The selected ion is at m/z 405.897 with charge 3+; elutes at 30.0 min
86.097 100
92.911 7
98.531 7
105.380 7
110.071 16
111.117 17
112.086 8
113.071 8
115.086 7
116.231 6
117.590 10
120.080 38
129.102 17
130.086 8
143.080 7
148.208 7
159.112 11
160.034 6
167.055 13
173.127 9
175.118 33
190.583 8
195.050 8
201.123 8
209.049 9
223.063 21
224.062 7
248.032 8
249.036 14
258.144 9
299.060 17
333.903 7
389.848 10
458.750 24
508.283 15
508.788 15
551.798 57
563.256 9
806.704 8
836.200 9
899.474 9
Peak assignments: y1 175.118; y9^2+ 458.750; y10^2+ 508.283; y11^2+ 551.798; b2 201.123; y9-NH3 899.474; a2 173.127; internal-AA-CO 115.086; internal-AA 143.080; internal-SVA 258.144; imm(L/I) 86.097; imm(R-NH3) 112.086; y10^2+ M+1 508.788
Leading candidate: ISVAALRGEGSR, probable
Modified residues: none; Formula: C50H90N18O17; Backbone bonds with an ion: 4 of 11; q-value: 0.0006; Protein: ATP phosphoribosyltransferase (hisG, A0A0K2G8S0); Position in protein: 98-109; Taxon: Nitrospira moscoviensis

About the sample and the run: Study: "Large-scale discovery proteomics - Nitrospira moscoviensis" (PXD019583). The sample material stems from Nitrospira moscoviensis. The protein sample was treated with trypsin for digestion. Acquisition was done on Q Exactive.